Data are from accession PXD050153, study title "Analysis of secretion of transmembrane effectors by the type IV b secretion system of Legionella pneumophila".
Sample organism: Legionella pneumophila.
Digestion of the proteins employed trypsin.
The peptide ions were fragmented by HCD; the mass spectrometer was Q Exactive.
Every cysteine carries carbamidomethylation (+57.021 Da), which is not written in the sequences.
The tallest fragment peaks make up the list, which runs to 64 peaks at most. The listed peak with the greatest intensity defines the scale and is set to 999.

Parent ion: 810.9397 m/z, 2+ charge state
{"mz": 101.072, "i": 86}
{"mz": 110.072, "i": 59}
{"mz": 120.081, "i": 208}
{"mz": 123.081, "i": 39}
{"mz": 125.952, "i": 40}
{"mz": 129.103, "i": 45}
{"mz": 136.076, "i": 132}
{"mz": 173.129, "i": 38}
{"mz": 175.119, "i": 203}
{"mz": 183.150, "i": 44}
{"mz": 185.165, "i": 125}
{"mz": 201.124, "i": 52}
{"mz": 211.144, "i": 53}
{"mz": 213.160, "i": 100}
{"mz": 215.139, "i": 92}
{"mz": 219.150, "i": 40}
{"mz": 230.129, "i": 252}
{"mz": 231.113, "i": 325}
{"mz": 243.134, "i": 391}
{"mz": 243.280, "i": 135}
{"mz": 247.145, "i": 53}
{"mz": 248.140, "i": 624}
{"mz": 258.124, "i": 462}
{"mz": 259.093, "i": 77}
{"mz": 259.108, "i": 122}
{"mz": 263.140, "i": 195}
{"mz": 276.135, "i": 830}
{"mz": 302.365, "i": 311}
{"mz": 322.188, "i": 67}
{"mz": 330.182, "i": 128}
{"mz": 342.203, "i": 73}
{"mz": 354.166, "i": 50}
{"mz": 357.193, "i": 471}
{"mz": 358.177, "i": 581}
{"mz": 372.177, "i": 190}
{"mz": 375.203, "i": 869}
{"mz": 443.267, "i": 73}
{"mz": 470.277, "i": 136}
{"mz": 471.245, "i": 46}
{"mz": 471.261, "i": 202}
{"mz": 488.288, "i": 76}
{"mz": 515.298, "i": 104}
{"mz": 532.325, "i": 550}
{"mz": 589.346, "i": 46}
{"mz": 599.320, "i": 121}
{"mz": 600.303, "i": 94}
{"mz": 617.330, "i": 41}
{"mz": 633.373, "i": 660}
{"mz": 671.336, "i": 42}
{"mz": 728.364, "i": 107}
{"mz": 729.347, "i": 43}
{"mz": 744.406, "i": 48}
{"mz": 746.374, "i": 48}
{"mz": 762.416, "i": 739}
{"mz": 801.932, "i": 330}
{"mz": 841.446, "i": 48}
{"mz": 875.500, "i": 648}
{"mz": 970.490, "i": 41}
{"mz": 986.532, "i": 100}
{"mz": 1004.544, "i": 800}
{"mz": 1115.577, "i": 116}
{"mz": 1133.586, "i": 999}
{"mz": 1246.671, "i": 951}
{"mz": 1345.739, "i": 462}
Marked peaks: 175.12: y1 +R, 322.19: y2 +F, 532.33: y4 +PL, 633.37: y5 +T, 762.42: y6 +E, 875.50: y7 +I, 1004.54: y8 +E, 1133.59: y9 +E, 1246.67: y10 +L, 1345.74: y11 +V, 276.14: b2 +QF, 375.20: b3 +V, 488.29: b4 +L, 617.33: b5 +E, 746.37: b6 +E, 515.30: y4-NH3, 744.41: y6-H2O, 986.53: y8-H2O, 1115.58: y9-H2O, 258.12: b2-H2O, 259.11: b2-NH3, 357.19: b3-H2O, 358.18: b3-NH3, 470.28: b4-H2O, 471.26: b4-NH3, 599.32: b5-H2O, 600.30: b5-NH3, 728.36: b6-H2O, 729.35: b6-NH3, 841.45: b7-H2O, 970.49: b8-H2O, 101.07: a1, 248.14: a2, 801.93: prec-H2O++, 183.15: internal PL-CO, 185.17: internal VL-CO, 211.14: internal PL, 213.16: internal VL, 215.14: internal LE-CO, 219.15: internal FV-CO, 243.13: internal LE, 247.15: internal FV, 259.09: internal EE, 342.20: internal VLE, 354.17: internal LEE-H2O, 372.18: internal LEE, 471.25: internal VLEE, 120.08: Imm-F
Putative IDs:
1. QFVLEEIETPLFR: confident, 99%
Molecular formula: C76H117N17O22; Calculated monoisotopic mass: 1619.8559 Da; Error: +5.5 ppm; Bond coverage: 10 of 12; Protein match: Putative Fis-like DNA-binding protein (fis_1, A0A0C9PC59); Taxon: Legionella pneumophila; Peptide ends: one end was not made by the enzyme